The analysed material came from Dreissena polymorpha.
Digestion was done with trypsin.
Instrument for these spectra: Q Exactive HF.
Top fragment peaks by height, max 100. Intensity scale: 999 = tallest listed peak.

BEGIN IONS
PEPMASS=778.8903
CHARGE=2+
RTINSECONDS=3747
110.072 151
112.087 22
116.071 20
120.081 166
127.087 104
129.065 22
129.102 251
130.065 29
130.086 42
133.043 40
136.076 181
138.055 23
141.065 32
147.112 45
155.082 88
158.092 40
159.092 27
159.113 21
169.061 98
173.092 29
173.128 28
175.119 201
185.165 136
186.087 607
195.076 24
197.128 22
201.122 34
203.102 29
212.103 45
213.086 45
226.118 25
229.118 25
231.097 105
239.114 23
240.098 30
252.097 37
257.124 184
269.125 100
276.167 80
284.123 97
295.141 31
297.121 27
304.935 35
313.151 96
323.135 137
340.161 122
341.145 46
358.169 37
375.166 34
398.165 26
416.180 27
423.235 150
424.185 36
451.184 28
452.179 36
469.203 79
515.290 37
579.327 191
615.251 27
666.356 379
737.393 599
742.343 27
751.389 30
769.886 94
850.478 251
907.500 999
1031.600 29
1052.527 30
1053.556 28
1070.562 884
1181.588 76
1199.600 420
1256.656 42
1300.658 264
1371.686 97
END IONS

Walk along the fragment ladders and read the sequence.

Precursor: m/z 778.8903; charge: 2+; neutral mass: 1555.766 Da.

y ions in order from the C-terminus, measured from water plus a proton (19.018):
y1 175.119: +156.101 = R
y2 276.167: +101.048 = T
y3 423.235: +147.068 = F
y(n) 579.327: +156.092 = a gap that may be R, or G + V (this step gives no order)
y(n) 666.356: +87.029 = S
y(n) 737.393: +71.037 = A
y(n) 850.478: +113.085 = L/I
y(n) 907.500: +57.022 = G
y(n) 1070.562: +163.062 = Y
y(n) 1199.600: +129.038 = E
y(n) 1300.658: +101.058 = T
y(n) 1371.686: +71.028 = A
Delta (MH+ - last y): 185.09 = a gap that may be A + N, or G + Q (this step gives no order)

Stepping through the b ions from the N-terminus, beginning from a proton (1.007):
b2 186.087: +185.080 = a gap that may be A + N, or G + Q (this step gives no order)
b3 257.124: +71.037 = A
b4 358.169: +101.045 = T

These steps get as far as {185.080}ATEYGLAS{156.092}FTR, leaving the gaps open. L stands for leucine or isoleucine, which have the same mass.

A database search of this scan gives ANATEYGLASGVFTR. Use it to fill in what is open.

The gap of 185.080 is AN, calculated 185.080.
The gap of 156.092 is GV, calculated 156.090.
The peptide's calculated mass is 1555.763 Da.

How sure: firm, 99%
What each peak is:
m/z 175.119: y1 +R
m/z 276.167: y2 +T
m/z 423.235: y3 +F
m/z 579.327: y5 +GV
m/z 666.356: y6 +S
m/z 737.393: y7 +A
m/z 850.478: y8 +L
m/z 907.500: y9 +G
m/z 1070.562: y10 +Y
m/z 1199.600: y11 +E
m/z 1300.658: y12 +T
m/z 1371.686: y13 +A
m/z 186.087: b2 +AN
m/z 257.124: b3 +A
m/z 358.169: b4 +T
m/z 1181.588: y11-H2O
m/z 169.061: b2-NH3
m/z 239.114: b3-H2O
m/z 240.098: b3-NH3
m/z 340.161: b4-H2O
m/z 341.145: b4-NH3
m/z 469.203: b5-H2O
m/z 158.092: a2
m/z 769.886: parent-H2O++
m/z 155.082: int. AT-H2O
m/z 173.092: int. AT
m/z 203.102: int. TE-CO
m/z 213.086: int. TE-H2O
m/z 231.097: int. TE
m/z 416.180: int. NATE
m/z 451.184: int. TEYG
m/z 112.087: Imm-R-NH3
m/z 120.081: Imm-F
m/z 136.076: Imm-Y